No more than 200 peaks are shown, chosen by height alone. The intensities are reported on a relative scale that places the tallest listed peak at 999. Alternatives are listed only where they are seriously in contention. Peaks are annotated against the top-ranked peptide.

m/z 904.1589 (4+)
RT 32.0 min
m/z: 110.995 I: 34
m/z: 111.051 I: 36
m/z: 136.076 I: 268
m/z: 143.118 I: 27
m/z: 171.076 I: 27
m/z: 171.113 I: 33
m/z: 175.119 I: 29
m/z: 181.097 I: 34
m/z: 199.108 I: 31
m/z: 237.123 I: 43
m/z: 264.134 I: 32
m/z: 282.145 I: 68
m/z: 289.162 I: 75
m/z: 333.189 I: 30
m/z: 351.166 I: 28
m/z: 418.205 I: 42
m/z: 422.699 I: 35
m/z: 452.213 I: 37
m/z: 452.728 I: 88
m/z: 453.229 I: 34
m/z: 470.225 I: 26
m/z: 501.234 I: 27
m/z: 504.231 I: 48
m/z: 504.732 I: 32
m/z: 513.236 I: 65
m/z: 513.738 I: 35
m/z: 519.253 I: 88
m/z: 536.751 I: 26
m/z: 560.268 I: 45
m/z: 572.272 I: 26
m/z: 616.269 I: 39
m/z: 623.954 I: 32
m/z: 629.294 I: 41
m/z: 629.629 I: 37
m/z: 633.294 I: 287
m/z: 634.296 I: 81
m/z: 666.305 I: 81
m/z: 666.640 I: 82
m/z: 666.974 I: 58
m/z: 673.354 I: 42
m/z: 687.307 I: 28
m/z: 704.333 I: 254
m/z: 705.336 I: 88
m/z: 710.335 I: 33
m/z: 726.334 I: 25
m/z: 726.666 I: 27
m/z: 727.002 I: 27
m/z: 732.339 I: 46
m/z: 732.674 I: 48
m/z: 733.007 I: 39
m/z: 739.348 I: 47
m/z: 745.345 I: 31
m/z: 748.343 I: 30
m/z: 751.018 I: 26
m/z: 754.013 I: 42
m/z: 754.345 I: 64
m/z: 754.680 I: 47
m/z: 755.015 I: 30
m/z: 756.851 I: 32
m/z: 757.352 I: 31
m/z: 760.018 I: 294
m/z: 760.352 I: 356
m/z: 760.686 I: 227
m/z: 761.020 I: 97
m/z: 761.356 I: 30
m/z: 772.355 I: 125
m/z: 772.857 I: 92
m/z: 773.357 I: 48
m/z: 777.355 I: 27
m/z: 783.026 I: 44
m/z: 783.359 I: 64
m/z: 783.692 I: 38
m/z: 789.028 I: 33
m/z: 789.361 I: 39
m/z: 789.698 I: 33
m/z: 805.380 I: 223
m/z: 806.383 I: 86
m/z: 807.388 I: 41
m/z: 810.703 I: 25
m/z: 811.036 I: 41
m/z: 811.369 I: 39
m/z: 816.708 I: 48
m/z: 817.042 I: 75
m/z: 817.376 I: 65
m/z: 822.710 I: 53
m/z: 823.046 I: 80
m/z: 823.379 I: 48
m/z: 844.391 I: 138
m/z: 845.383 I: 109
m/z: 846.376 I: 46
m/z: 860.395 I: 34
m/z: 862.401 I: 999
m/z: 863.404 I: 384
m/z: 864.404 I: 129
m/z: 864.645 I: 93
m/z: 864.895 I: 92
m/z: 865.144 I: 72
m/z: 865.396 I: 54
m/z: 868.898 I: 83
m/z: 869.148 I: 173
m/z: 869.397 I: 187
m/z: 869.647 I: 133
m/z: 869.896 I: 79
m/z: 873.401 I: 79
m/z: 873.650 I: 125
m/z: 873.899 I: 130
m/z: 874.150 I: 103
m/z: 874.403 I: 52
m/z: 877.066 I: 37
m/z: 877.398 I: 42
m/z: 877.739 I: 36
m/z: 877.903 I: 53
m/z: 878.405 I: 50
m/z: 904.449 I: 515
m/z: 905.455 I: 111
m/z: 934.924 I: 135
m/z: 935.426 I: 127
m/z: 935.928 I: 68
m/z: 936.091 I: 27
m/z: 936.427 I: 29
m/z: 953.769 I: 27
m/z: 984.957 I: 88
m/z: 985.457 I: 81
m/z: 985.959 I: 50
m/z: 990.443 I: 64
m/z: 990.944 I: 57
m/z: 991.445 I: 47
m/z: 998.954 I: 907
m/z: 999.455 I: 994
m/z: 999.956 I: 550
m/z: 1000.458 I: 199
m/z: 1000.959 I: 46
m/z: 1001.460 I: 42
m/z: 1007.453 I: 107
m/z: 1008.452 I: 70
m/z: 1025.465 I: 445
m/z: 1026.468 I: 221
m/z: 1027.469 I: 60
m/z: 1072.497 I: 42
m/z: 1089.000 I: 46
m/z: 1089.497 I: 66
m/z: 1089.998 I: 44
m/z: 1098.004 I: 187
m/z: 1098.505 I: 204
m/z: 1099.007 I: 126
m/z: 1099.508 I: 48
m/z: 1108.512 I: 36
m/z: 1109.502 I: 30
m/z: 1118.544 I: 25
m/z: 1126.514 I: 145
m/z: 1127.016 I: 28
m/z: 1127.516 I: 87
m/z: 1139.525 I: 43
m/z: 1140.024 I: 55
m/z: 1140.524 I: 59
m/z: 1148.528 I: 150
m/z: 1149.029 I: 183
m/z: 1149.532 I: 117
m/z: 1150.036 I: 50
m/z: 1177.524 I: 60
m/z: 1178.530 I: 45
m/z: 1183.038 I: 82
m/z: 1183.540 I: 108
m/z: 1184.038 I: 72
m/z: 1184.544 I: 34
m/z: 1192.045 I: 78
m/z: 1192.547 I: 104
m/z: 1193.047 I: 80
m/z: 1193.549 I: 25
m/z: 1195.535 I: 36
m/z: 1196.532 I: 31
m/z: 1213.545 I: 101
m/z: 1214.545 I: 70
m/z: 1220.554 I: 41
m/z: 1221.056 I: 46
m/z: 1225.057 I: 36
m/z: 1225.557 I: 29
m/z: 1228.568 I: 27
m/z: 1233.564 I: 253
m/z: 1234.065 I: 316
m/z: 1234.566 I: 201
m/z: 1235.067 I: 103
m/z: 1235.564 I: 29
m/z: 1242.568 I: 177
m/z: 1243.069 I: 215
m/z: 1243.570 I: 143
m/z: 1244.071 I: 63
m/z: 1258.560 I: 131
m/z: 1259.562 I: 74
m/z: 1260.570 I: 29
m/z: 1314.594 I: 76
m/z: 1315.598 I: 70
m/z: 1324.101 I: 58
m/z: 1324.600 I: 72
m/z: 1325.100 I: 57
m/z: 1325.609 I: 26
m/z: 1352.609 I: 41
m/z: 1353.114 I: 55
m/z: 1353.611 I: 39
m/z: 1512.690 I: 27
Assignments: [(175.119, "y1 +R"), (289.162, "y2 +N"), (418.205, "y3 +E"), (519.253, "y4 +T"), (633.294, "y5 +N"), (704.333, "y6 +A"), (805.380, "y7 +T"), (862.401, "y8 +G"), (1025.465, "y9 +Y"), (513.236, "y9(2+)"), (1126.514, "y10 +T"), (1213.545, "y11 +S"), (1314.594, "y12 +T"), (1512.690, "y14 +PT"), (756.851, "y14(2+)"), (877.903, "y16(2+) +NQ"), (934.924, "y17(2+) +N"), (751.018, "y20(3+) +ERP"), (1177.524, "b10"), (873.401, "b15(2+)"), (616.269, "y5-NH3"), (687.307, "y6-NH3"), (844.391, "y8-H2O"), (845.383, "y8-NH3"), (422.699, "y8-H2O(2+)"), (1007.453, "y9-H2O"), (504.231, "y9-H2O(2+)"), (1108.512, "y10-H2O"), (1195.535, "y11-H2O"), (748.343, "y14-NH3(2+)"), (868.898, "y16-H2O(2+)"), (1192.045, "b21-H2O(2+)"), (1149.532, "a10"), (171.113, "int. PT-CO"), (181.097, "int. PT-H2O"), (199.108, "int. PT"), (136.076, "imm Y"), (504.732, "y9-H2O(2+) 13C"), (513.738, "y9(2+) 13C"), (634.296, "y5 13C"), (705.336, "y6 13C"), (757.352, "y14(2+) 13C"), (806.383, "y7 13C"), (807.388, "y7 13C2"), (863.404, "y8 13C"), (864.404, "y8 13C2"), (873.899, "b15(2+) 13C"), (874.403, "b15(2+) 13C2"), (878.405, "y16(2+) 13C"), (935.426, "y17(2+) 13C"), (935.928, "y17(2+) 13C2"), (936.427, "y17(2+) 13C3"), (1008.452, "y9-H2O 13C"), (1026.468, "y9 13C"), (1027.469, "y9 13C2"), (1127.516, "y10 13C"), (1178.530, "b10 13C"), (1192.547, "b21-H2O(2+) 13C"), (1193.047, "b21-H2O(2+) 13C2"), (1193.549, "b21-H2O(2+) 13C3"), (1196.532, "y11-H2O 13C"), (1214.545, "y11 13C"), (1315.598, "y12 13C")]
Best hit: (+57.02)-ALTEMPDYQAADERPNNQPTTSTYGTANTENR 0.30 or ALTE(+57.02)MPDYQAADERPNNQPTTSTYGTANTENR 0.10 or ALTEMPD(+57.02)YQAADERPNNQPTTSTYGTANTENR 0.10 or ALTEM(+57.02)PDYQAADERPNNQPTTSTYGTANTENR 0.05

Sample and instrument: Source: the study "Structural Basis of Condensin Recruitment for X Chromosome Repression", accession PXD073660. The sample was sourced from Caenorhabditis elegans. Recombinant proteins cross-linked with 0.5 mM BS3, cross-linked bands excised from SDS-PAGE, in-gel trypsin digest; Vanquish Neo with 50 cm µPAC Neo column, 60 min gradient; Orbitrap Ascend DDA, stepped HCD. Sample details: treatment: BS3 cross-linking; dose: 0.5 mM BS3; extract: in-gel trypsin digest of cross-linked bands. Digested with trypsin. Spectrometer: Orbitrap Ascend.